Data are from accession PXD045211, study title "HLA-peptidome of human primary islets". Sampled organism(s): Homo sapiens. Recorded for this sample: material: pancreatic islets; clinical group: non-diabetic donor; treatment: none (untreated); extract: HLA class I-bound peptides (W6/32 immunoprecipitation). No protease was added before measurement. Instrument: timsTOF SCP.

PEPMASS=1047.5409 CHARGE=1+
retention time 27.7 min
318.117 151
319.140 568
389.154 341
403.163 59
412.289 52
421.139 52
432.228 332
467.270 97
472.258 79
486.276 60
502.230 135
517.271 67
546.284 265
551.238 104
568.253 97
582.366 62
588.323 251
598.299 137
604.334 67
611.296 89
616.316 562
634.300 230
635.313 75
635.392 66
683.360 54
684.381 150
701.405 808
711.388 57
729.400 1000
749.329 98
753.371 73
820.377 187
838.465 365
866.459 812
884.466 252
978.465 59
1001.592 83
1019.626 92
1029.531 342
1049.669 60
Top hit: KVADMALHY
How sure: 99%
Competing matches: -
Precursor mass error: +11.2 ppm; Share of listed intensity explained: 74%; Cleavages seen: 6 of 8; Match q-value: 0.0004; Protein match: T-complex protein 1 subunit theta (CCT8, P50990); Position in protein: 296-304; Organism: Homo sapiens; Measured neutral mass: 1046.534 Da
Assigned peaks:
mz,ion
318.12,internal-ADM
319.14,y2
389.15,internal-ADMA
432.23,y3
588.32,a6
598.30,b6-H2O
616.32,b6
634.30,y5
635.31,y5 iso1
701.41,a7
711.39,b7-H2O
729.40,b7
749.33,y6
820.38,y7
838.47,a8
866.46,b8
1029.53,p-H2O